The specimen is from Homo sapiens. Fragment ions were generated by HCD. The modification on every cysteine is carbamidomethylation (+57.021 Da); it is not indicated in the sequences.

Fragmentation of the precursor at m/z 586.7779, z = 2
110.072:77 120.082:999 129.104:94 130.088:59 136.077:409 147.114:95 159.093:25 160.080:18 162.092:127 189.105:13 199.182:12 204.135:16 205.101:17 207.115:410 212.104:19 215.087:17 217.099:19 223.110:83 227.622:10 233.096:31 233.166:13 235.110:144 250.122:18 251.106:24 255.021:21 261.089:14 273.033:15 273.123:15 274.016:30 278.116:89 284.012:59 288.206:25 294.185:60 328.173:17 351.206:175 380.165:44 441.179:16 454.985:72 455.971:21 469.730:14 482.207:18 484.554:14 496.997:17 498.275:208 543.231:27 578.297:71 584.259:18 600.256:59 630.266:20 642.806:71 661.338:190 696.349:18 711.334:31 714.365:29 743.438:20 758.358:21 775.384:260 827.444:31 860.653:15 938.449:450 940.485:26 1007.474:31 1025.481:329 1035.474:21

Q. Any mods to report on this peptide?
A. No modifications to list.

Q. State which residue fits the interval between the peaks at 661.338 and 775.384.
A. The peaks are 114.046 apart, matching asparagine (N) with residue mass 114.043.

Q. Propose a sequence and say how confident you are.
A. FSYNYFGFK - 0.99

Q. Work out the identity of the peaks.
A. 120.08 immonium F | 938.45 y7 | 207.12 a2 | 136.08 immonium Y | 1025.48 y8 | 775.38 y6 | 498.28 y4 | 661.34 y5 | 351.21 y3 | 235.11 b2 | 147.11 y1 | 129.10 y1-H2O | 278.12 int(YN) | 223.11 int(SY-CO) | 294.19 y2 | 130.09 y1-NH3 | 380.17 b3-H2O | 233.10 int(SY-H2O) | 1007.47 y8-H2O | 251.11 int(SY) | 758.36 y6-NH3 | 217.10 b2-H2O | 482.21 int(NYFG) | 250.12 int(YN-CO) | 205.10 int(FG) | 441.18 int(YNY) | 469.73 y7++

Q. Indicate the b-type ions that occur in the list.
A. b2.

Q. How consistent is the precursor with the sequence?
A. m/z (calc) = 586.7742; error = +6.3 ppm.